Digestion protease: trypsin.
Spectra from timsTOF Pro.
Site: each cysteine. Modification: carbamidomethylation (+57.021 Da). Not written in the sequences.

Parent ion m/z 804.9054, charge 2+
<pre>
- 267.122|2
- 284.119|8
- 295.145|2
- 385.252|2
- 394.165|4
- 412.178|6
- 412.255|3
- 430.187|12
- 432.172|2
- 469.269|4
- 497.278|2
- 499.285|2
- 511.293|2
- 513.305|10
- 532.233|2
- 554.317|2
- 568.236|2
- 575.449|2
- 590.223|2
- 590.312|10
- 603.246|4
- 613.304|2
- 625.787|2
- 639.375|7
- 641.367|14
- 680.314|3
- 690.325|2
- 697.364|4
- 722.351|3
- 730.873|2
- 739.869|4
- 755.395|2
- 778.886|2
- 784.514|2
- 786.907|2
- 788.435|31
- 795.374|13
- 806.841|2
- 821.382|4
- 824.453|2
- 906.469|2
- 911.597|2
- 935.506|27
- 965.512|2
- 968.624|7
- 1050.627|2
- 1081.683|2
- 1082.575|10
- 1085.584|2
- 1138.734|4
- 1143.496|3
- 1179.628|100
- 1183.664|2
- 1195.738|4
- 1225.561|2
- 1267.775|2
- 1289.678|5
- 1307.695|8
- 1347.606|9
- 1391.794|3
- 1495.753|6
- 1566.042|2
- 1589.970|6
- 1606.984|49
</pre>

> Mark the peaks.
[(385.252, "y3+ +PLR"), (513.305, "y4+ +Q"), (641.367, "y5+ +Q"), (788.435, "y6+ +F"), (935.506, "y7+ +F"), (1082.575, "y8+ +F"), (1179.628, "y9+ +P"), (590.312, "y9++"), (1307.695, "y10+ +Q"), (1495.753, "y12+ +ST"), (430.187, "b4+"), (821.382, "b7+ +PFF"), (739.869, "y12-NH3++"), (284.119, "b3-H2O+"), (412.178, "b4-H2O+"), (795.374, "PFFFQQ internal")]

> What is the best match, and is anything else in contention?
1. [Acetyl]-ASTQPFFFQQPLR 99%

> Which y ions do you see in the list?
y3, y4, y5, y6, y7, y8, y9, y10 and y12.

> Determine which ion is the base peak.
The peak at m/z 1179.628 is assigned to y9+, which represents the last 9 residues (PFFFQQPLR), charge 1+.

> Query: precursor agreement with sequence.
The theoretical value, m/z 804.9121, yields a relative error of -8.3 ppm.

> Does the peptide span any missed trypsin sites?
No, none.